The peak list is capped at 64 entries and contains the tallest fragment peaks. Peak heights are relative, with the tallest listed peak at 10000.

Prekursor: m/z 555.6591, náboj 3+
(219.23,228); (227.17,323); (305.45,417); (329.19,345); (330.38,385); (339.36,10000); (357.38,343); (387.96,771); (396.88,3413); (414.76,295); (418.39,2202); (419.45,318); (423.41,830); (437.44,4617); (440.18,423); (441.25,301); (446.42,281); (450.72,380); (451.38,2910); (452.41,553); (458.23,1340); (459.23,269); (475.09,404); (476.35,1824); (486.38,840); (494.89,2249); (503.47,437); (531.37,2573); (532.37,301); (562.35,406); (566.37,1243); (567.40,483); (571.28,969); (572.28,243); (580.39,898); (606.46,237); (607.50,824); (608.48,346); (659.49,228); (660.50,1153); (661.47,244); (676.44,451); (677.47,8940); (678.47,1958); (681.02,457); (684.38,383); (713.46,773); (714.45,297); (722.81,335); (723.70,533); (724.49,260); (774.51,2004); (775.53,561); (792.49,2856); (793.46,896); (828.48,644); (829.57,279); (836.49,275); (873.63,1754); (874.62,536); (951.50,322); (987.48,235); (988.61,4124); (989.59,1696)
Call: [iTRAQ8plex]-LIENVDPEK[iTRAQ8plex] (99%)
Modifications: an iTRAQ 8-plex tag on the N-terminus and an iTRAQ 8-plex tag on K9
Monoisotopic mass: 1663.9606 Da
Mass error: -3.1 ppm
Matched intensity: 72%
Backbone bonds with an ion: 8 of 8
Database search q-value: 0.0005
Neutral mass: 1663.955 Da
Order not fixed by the main ion series: none
Identified fragments: y3^2 339.36, y3 677.47, b5^2 437.44, b6 988.61, y4^2 396.88, y1 451.38, y4 792.49, b2 531.37, b1 418.39, b4 774.51, y3 13C 678.47, b5 873.63, b6 13C 989.59, b3 660.50, y2 580.39, y4 13C 793.46, b4 13C 775.53, y1 13C 452.41, b5 13C 874.62, y2-18 562.35, b1 13C 419.45, b2 13C 532.37, y5^2 446.42, b3 13C 661.47, y3-18 659.49

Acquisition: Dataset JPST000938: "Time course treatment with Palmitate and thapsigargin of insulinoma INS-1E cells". The biological material was derived from Rattus rattus. Recorded for this sample: material: INS-1E insulinoma cells; strain: INS-1E. Protease: trypsin. Instrument used: LTQ Orbitrap Velos. Fragmentation used: CID. Fragment masses are of low resolution, good to about 0.5 m/z.